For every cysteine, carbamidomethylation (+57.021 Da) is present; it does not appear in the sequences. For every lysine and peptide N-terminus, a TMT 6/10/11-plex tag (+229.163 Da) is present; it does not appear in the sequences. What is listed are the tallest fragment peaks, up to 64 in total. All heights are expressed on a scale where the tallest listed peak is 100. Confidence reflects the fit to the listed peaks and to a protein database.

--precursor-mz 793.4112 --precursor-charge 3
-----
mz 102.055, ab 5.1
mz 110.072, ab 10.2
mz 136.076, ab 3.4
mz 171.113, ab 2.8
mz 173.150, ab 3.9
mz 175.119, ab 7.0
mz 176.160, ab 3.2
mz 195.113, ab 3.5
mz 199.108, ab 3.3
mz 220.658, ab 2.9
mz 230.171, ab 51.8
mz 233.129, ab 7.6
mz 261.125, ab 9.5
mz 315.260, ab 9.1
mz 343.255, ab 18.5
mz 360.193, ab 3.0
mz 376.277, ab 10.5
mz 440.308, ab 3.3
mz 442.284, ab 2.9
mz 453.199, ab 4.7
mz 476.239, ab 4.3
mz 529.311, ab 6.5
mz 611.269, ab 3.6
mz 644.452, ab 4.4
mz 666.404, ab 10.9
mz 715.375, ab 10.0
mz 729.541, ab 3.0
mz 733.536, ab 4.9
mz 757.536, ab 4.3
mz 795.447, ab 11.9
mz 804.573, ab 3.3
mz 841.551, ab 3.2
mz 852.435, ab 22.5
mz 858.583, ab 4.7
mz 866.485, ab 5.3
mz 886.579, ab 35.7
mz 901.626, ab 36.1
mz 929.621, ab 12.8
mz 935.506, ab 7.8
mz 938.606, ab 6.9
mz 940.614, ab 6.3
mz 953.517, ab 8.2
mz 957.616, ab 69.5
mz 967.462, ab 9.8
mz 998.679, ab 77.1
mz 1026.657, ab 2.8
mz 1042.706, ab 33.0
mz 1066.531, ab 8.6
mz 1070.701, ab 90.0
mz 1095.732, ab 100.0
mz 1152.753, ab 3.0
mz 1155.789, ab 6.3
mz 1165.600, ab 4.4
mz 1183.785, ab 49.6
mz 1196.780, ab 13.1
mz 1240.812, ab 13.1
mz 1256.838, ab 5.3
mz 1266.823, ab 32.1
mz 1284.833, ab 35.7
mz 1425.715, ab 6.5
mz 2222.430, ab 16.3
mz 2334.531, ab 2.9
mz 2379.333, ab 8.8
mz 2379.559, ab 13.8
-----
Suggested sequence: LPPEEASPYVVDHGESGPLR
Chance of being right: 99%
Formula: C103[13C]4H165N26[15N]O34 | Theoretical neutral mass: 2377.2117 Da | Mass error: +0.0 ppm | Intensity explained: 22% | Bonds covered: 13 of 19 | Species: Homo sapiens | Measured neutral mass: 2377.212 Da
Marked peaks:
Imm-E 102.055
Imm-H 110.072
Imm-Y 136.076
y1 175.119
cleaved tag 230.171
a1 315.260
b1 343.255
b2 440.308
y5 529.311
b4 666.404
y7 715.375
b5 795.447
y8 852.435
b6 866.485
b7-H2O 935.506
b7 953.517
y9 967.462
y10 1066.531
y11 1165.600
y13 1425.715

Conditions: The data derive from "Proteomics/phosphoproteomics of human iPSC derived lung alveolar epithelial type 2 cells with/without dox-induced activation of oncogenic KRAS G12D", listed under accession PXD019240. The biological material was derived from Homo sapiens. Recorded for this sample: strain: iPSC line with NKX2-1 GFP and SFTPC tdTomato reporters; material: iPSC-derived alveolar epithelial type 2 cells; genotype: doxycycline-inducible KRAS G12D in AAVS1; extract: whole proteome; tmt mix: doxycycline vs vehicle. Proteolysis: trypsin. Recorded on Q Exactive HF-X. Note that fragments of known charge are reported as if singly charged.